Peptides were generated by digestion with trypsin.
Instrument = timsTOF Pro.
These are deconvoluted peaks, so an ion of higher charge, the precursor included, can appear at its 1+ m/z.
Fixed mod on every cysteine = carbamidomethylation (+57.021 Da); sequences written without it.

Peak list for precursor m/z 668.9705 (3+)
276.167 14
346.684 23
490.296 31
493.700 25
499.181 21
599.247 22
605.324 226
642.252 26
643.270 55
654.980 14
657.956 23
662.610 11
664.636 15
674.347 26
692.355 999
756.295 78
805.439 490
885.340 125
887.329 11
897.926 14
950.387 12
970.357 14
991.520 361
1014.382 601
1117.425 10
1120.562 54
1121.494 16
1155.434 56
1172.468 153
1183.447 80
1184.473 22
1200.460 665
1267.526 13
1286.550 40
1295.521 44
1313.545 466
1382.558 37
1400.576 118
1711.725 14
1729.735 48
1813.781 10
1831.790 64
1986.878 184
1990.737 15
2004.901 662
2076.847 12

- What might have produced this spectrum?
  M(+15.99)HEDINEEWISDK(+86.04)TR
Confidence in the match: very likely

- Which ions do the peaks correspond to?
  * 276.167 = y2
* 346.684 = y5(2+)
* 490.296 = y3
* 499.181 = b8-NH3(2+)
* 605.324 = y4
* 642.252 = b5
* 674.347 = y5-H2O
* 692.355 = y5
* 756.295 = b6
* 805.439 = y6
* 885.340 = b7
* 950.387 = b8-CH4SO
* 991.520 = y7
* 1014.382 = b8
* 1120.562 = y8
* 1172.468 = a9
* 1200.460 = b9
* 1313.545 = b10
* 1382.558 = b11-H2O
* 1400.576 = b11
* 1711.725 = b13-H2O
* 1729.735 = b13
* 2004.901 = parent

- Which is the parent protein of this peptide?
  NADH-ubiquinone oxidoreductase 75 kDa subunit, mitochondrial (Ndufs1, Q91VD9), residues 277 to 291.

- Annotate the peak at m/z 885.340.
  The m/z 885.340 peak is b7, meaning the first 7 residues (MHEDINE), charge 1+.

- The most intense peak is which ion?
  You are looking at y5 at m/z 692.355, which corresponds to the last 5 residues (SDKTR), charge 1+.

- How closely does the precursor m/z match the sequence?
  By calculation the m/z is 668.9704, which means an error of +0.1 ppm.